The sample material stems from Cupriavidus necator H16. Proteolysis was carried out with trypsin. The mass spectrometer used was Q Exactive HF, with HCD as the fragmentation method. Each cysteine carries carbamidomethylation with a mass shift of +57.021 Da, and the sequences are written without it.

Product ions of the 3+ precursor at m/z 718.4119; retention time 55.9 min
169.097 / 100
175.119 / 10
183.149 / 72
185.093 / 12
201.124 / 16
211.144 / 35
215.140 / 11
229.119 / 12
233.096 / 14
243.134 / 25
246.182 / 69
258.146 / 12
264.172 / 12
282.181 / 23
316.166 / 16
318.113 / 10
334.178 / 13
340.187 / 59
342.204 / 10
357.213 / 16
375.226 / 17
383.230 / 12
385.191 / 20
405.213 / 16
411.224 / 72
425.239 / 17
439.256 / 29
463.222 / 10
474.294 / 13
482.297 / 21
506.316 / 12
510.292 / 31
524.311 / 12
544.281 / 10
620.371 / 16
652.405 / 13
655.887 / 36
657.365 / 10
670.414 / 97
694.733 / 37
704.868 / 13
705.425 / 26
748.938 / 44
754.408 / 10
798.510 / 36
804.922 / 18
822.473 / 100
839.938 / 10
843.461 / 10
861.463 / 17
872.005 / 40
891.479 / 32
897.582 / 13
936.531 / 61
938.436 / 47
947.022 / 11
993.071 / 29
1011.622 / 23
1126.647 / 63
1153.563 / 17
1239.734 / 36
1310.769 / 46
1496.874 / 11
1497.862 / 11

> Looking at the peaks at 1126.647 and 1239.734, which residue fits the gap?
Taking the difference yields 113.087, in agreement with leucine or isoleucine (L/I), residue mass 113.084.

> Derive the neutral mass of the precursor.
It comes to 2152.214 Da, via (m/z − 1.00728) × 3.

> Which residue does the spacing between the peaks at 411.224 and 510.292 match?
Spacing 99.068 -> valine (V), residue mass 99.068.

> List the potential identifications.
APIEVFSVAIN[Deamidated]NVKPVVEVK, 98%

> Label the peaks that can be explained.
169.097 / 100 b2
175.119 / 10 ?
183.149 / 72 int(PI-CO)
185.093 / 12 ?
201.124 / 16 int(EV-CO)
211.144 / 35 int(PI)
215.140 / 11 int(IE-CO)
229.119 / 12 int(EV)
233.096 / 14 ?
243.134 / 25 int(IE)
246.182 / 69 y2
258.146 / 12 int(SVA)
264.172 / 12 b3-H2O
282.181 / 23 b3
316.166 / 16 int(VFS-H2O)
318.113 / 10 ?
334.178 / 13 int(VFS)
340.187 / 59 int(PIE)
342.204 / 10 int(IEV)
357.213 / 16 y3-H2O
375.226 / 17 y3
383.230 / 12 a4
385.191 / 20 ?
405.213 / 16 int(FSVA)
411.224 / 72 b4
425.239 / 17 int(PVVE)
439.256 / 29 int(PIEV)
463.222 / 10 int(EVFS)
474.294 / 13 y4
482.297 / 21 a5
506.316 / 12 y9²⁺
510.292 / 31 b5
524.311 / 12 int(PVVEV)
544.281 / 10 ?
620.371 / 16 y11²⁺
652.405 / 13 y6-H2O
655.887 / 36 y12²⁺
657.365 / 10 b6
670.414 / 97 y6
694.733 / 37 y19³⁺
704.868 / 13 ?
705.425 / 26 y13²⁺
748.938 / 44 y14²⁺
754.408 / 10 ?
798.510 / 36 y7
804.922 / 18 ?
822.473 / 100 y15²⁺
839.938 / 10 ?
843.461 / 10 b8
861.463 / 17 ?
872.005 / 40 y16²⁺
891.479 / 32 ?
897.582 / 13 y8
936.531 / 61 y17²⁺
938.436 / 47 ?
947.022 / 11 ?
993.071 / 29 y18²⁺
1011.622 / 23 y9
1126.647 / 63 y10
1153.563 / 17 ?
1239.734 / 36 y11
1310.769 / 46 y12
1496.874 / 11 y14
1497.862 / 11 ?